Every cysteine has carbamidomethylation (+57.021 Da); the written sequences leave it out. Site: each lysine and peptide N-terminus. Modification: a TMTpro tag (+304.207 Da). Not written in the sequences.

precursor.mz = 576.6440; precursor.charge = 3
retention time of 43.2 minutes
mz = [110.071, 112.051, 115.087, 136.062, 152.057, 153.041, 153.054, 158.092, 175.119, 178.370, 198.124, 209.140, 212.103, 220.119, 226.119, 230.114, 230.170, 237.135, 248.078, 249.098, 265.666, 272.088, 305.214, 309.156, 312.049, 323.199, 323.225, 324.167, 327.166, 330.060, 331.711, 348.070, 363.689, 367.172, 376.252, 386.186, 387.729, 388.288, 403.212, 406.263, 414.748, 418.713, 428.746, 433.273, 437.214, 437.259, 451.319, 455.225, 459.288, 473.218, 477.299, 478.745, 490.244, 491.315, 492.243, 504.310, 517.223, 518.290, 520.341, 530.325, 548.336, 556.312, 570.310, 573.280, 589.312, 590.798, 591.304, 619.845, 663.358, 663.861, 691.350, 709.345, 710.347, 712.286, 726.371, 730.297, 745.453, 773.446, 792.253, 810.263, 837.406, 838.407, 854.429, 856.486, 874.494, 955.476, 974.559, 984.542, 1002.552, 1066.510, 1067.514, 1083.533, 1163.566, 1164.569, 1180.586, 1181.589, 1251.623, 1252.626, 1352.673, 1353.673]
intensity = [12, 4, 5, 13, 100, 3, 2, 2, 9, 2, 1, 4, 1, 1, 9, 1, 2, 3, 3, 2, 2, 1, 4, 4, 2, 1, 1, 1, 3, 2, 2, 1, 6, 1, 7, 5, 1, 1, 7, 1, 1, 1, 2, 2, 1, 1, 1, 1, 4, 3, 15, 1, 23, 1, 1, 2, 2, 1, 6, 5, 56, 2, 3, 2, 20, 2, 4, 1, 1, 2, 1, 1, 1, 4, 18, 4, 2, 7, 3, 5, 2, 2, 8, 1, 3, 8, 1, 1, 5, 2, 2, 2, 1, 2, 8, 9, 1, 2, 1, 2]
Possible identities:
  ATAPQTQHVSPMR | confident, 99%
Modifications: only the fixed ones
Molecular formula: C67[13C]7H123N21[15N]2O22S
Monoisotopic mass: 1726.9109 Da
Intensity explained: 61%
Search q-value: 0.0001
From protein: Elongation factor 1-delta (Eef1d, P57776)
Organism: Mus musculus
Neutral mass: 1726.910 Da
Residues whose order the peaks leave open: P11-M12
Annotated peaks: 175.119 y1, 403.212 y3, 490.244 y4, 589.312 y5, 726.371 y6, 363.689 y6^2+, 854.429 y7, 955.476 y8, 1083.533 y9, 1180.586 y10, 590.798 y10^2+, 1251.623 y11, 1352.673 y12, 376.252 b1, 477.299 b2, 548.336 b3, 773.446 b5, 874.494 b6, 1002.552 b7, 570.310 b8^2+, 619.845 b9^2+, 663.358 b10^2+, 158.092 y1-17, 386.186 y3-17, 473.218 y4-17, 709.345 y6-17, 837.406 y7-17, 418.713 y7-18^2+, 1066.510 y9-17, 1163.566 y10-17, 459.288 b2-18, 530.325 b3-18, 856.486 b6-18, 984.542 b7-18, 520.341 a3, 745.453 a5, 974.559 a7, 198.124 PQ-28 internal, 209.140 HV-28 internal, 212.103 QT-18 internal, 226.119 PQ internal, 230.114 QT internal, 237.135 HV internal, 309.156 PQT-18 internal, 324.167 HVS internal, 327.166 PQT internal, 367.172 TQH internal, 455.225 PQTQ internal, 691.350 PQTQHV internal, 110.071 imm H, 305.214 cleaved tag, 838.407 y7-17 M+1, 1067.514 y9-17 M+1, 1164.569 y10-17 M+1, 1181.589 y10 M+1, 1252.626 y11 M+1

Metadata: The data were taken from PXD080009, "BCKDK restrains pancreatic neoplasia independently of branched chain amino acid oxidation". The analysed material came from Mus musculus. Conditions of this sample: material: pancreas tissue; extract: phosphopeptide enrichment (Fe-NTA). Digest: trypsin. Spectra were acquired by HCD fragmentation; the instrument was Orbitrap Fusion Lumos.